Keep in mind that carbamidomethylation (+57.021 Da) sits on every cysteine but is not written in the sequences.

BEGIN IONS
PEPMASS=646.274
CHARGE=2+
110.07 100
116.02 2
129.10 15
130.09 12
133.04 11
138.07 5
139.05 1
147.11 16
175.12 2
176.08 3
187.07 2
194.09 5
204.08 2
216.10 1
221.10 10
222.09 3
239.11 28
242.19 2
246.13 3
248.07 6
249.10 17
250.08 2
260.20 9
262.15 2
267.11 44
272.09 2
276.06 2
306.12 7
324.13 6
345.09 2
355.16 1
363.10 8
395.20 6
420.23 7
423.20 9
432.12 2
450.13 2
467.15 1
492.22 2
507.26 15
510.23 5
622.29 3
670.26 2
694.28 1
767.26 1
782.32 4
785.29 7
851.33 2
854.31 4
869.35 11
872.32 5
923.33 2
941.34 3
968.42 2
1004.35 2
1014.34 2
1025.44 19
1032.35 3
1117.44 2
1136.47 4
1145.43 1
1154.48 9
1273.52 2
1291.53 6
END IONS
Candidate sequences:
#1 HEGVSCDSCLK | 0.99
PTMs: only the fixed ones | Calculated monoisotopic mass: 1290.5333 Da | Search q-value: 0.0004 | Measured neutral mass: 1290.533 Da
Matched peaks: 110.07 is imm. H; 129.10 is y1-H2O; 130.09 is y1-NH3; 133.04 is imm. C(cam); 147.11 is y1; 187.07 is EG internal; 239.11 is a2; 242.19 is y2-H2O; 248.07 is SC internal; 249.10 is b2-H2O; 260.20 is y2; 267.11 is b2; 276.06 is CD internal; 306.12 is b3-H2O; 324.13 is b3; 345.09 is SCD-H2O internal; 363.10 is SCD internal; 395.20 is a4; 420.23 is y3; 423.20 is b4; 450.13 is SCDS internal; 492.22 is b5-H2O; 507.26 is y4; 510.23 is b5; 622.29 is y5; 670.26 is b6; 782.32 is y6; 785.29 is b7; 851.33 is y7-H2O; 854.31 is b8-H2O; 869.35 is y7; 872.32 is b8; 968.42 is y8; 1004.35 is a9; 1014.34 is b9-H2O; 1025.44 is y9; 1032.35 is b9; 1117.44 is a10; 1136.47 is y10-H2O; 1145.43 is b10; 1154.48 is y10

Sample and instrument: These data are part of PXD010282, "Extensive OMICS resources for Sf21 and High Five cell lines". Organisms in this study: Spodoptera frugiperda and Trichoplusia ni. Experimental condition: strain: Sf21; material: cells; extract: tryptic peptides, high pH reversed-phase prefractionated; method: MaxQuant Andromeda peak list, HCD FTMS. The peptides result from digestion with trypsin. Where isotope peaks gave a fragment's charge, it was converted to its singly charged m/z.